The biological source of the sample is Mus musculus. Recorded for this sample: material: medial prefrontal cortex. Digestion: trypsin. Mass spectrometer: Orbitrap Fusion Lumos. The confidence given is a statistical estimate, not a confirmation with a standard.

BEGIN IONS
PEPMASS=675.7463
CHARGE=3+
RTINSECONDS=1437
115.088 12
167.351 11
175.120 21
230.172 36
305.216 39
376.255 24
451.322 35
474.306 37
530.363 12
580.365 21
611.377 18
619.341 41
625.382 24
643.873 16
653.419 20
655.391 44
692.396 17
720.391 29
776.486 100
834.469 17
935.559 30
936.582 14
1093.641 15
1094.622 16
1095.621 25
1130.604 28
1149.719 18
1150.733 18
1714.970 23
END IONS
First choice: (+304.21)-ANETPK(+304.21)PVEK(+304.21)
ID confidence: very high, 99%
Molecular formula: C72[13C]21H156N16[15N]6O26
Calculated monoisotopic mass: 2024.2088 Da
Matched intensity: 46%
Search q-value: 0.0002
From protein: Protein PRRC2B (Prrc2b, Q7TPM1)
Residues: 541-550
Observed mass: 2024.217 Da
Stretches of unproven order: N2-E3, P5-K6, P7-V8
Labelled peaks:
776.486 → y4
619.341 → b3
305.216 → intact tag
451.322 → y1
720.391 → b4
625.382 → b6 2+
376.255 → b1
580.365 → y2
653.419 → y6 2+
692.396 → a4